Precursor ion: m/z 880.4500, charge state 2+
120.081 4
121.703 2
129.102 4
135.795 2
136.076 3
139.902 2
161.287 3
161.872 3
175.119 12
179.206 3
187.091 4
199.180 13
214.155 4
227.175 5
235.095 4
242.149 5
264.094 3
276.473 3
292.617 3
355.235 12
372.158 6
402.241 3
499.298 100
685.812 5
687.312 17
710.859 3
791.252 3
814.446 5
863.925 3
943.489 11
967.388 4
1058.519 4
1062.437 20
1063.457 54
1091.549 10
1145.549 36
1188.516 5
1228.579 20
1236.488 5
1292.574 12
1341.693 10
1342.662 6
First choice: LLQLM[Oxidation]SDESLDPNIR - firm, 99%
Monoisotopic mass: 1758.8822 Da; Error: +1.8 ppm; Explained intensity: 55%; Cleavages seen: 10 of 14; Organism: Trichoplusia ni; Precursor neutral mass: 1758.885 Da
Peak annotations: [(175.12, "y1"), (402.24, "y3"), (499.30, "y4"), (814.45, "y7"), (943.49, "y8"), (1058.52, "y9"), (1145.55, "y10"), (1292.57, "y11"), (227.18, "b2"), (355.24, "b3"), (1228.58, "y11-CH4SO"), (199.18, "a2"), (214.16, "internal LQ-CO"), (242.15, "internal LQ")]

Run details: The study's record names Spodoptera frugiperda and Trichoplusia ni. Sample conditions: strain: High Five; material: cells; extract: tryptic peptides, high pH reversed-phase prefractionated; method: MaxQuant Andromeda peak list, HCD FTMS. Digest: trypsin. Processing: isotope clusters collapsed and converted to charge 1; other peaks left as measured.